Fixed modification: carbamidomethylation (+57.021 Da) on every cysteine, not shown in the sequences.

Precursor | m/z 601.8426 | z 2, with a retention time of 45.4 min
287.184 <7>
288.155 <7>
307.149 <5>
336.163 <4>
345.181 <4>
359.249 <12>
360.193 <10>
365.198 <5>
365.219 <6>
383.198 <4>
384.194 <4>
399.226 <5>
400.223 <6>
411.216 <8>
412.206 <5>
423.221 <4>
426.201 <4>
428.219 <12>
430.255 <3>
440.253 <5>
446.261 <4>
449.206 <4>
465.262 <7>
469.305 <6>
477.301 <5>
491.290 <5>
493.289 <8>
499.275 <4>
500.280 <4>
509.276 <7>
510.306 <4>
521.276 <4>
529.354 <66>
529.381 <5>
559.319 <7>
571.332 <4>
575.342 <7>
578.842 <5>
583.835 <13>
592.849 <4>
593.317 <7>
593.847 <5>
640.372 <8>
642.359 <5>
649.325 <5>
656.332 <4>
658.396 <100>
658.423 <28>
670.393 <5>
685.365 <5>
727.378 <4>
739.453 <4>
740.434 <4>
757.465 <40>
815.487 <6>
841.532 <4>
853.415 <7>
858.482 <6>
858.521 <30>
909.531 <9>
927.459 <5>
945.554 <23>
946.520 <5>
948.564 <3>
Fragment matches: y3 +LAR = 359.25, y5 +GI = 529.35, y6 +E = 658.40, y7 +V = 757.47, y8 +T = 858.52, y9 +S = 945.55, b4 = 345.18, y7-H2O = 739.45, y7-NH3 = 740.43, b5-H2O = 428.22, b7-H2O = 656.33, precursor-H2O(2+) = 592.85
Call: GSLSTVEGILAR (prob. 0.90)
Modifications: none; Molecular formula: C51H91N15O18; Error: +3.3 ppm; Residues the ladder does not order: G1-L3, G8-I9, L10-R12

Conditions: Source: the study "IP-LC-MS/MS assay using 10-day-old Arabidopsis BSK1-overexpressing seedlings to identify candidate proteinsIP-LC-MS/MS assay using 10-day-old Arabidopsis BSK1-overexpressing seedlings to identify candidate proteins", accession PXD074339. The sample originates from Arabidopsis thaliana. Recorded for this sample: material: seedlings; time: 10 days; extract: anti-GFP immunoprecipitation. Protease: trypsin. Tandem mass spectra were obtained on timsTOF Pro by means of CID fragmentation.